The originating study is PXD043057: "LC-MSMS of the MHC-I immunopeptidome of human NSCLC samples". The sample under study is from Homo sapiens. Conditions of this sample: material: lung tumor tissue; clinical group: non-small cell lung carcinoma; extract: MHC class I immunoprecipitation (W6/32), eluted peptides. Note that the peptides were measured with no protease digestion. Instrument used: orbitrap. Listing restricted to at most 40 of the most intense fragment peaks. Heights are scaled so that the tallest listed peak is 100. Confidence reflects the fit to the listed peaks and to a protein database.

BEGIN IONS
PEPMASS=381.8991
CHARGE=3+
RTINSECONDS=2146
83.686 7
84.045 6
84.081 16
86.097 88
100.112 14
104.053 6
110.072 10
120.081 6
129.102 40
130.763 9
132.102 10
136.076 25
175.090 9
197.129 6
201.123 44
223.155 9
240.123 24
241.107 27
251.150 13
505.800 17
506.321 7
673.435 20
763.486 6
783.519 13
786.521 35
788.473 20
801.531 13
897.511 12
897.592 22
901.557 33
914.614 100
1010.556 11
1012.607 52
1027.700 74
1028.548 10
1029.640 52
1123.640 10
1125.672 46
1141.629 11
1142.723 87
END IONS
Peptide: ELLRKERSL, moderate, 80%; else none of these, very weak, 20%
Measured neutral mass: 1142.675 Da
Interpreted peaks: imm. L/I = 86.097, b8+ = 1012.607, y2-H2O+ = 201.123, y7+ = 901.557, y6+ = 788.473, imm. K-NH3 = 84.081, y1+ = 132.102, imm. E-H2O = 84.045